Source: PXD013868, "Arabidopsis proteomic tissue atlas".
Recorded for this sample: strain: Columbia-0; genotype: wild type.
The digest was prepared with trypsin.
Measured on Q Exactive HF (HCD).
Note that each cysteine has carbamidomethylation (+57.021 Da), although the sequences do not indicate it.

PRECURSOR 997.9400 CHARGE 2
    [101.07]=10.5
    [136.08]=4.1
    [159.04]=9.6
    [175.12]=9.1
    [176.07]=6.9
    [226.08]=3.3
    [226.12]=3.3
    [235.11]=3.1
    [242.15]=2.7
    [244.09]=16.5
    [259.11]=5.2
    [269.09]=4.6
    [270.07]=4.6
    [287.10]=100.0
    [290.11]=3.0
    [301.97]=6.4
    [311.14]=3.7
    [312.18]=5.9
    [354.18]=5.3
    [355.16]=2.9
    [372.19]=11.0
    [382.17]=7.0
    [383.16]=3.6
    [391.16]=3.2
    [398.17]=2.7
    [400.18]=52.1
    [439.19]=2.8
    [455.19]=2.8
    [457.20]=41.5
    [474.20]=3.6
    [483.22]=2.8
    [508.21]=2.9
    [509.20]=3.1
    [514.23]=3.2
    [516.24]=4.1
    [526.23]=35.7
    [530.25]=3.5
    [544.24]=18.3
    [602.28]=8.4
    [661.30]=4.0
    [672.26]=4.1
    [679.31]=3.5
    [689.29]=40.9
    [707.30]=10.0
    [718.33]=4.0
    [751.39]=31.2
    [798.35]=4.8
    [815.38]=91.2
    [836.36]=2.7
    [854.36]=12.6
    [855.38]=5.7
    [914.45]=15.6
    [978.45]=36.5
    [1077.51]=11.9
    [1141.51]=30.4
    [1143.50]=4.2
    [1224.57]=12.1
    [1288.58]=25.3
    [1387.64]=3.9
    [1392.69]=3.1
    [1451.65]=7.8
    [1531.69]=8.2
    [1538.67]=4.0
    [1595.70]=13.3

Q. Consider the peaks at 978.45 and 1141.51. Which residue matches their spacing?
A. The two peaks differ by 163.06; this matches tyrosine (Y), residue mass 163.06.

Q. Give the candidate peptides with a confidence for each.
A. (+43.01)-DQIGSYFYYPSTAM(+15.99)HR
Confidence: 90%

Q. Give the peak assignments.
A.
101.07 immonium Q
136.08 immonium Y
159.04 b1
175.12 y1
242.15 int. QI
259.11 a2
269.09 b2-H2O
270.07 b2-NH3
287.10 b2
311.14 int. YF
312.18 y2
372.19 a3
382.17 b3-H2O
383.16 b3-NH3
398.17 int. SYF
400.18 b3
439.19 b4-H2O
455.19 int. GSYF
457.20 b4
474.20 int. YFY
516.24 a5
526.23 b5-H2O
530.25 y4
544.24 b5
679.31 a6
689.29 b6-H2O
707.30 b6
718.33 y6
751.39 y7-CH4SO
798.35 y13++
815.38 y7
836.36 b7-H2O
854.36 b7
914.45 y8-CH4SO
978.45 y8
1077.51 y9-CH4SO
1141.51 y9
1224.57 y10-CH4SO
1288.58 y10
1387.64 y11-CH4SO
1451.65 y11
1531.69 y13-CH4SO
1538.67 y12
1595.70 y13

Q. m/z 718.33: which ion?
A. What appears at m/z 718.33 is y6, namely the last 6 residues (STAMHR), charge 1+.

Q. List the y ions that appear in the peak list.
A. y1, y2, y4, y6, y7, y8, y9, y10, y11, y12 and y13.

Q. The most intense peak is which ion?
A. m/z 287.10: b2, the first 2 residues (DQ), charge 1+.

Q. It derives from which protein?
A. L-ascorbate oxidase pectinesterase-like protein pollen-specific protein-like (SKS11, Q9LJF2), residues 119 to 134.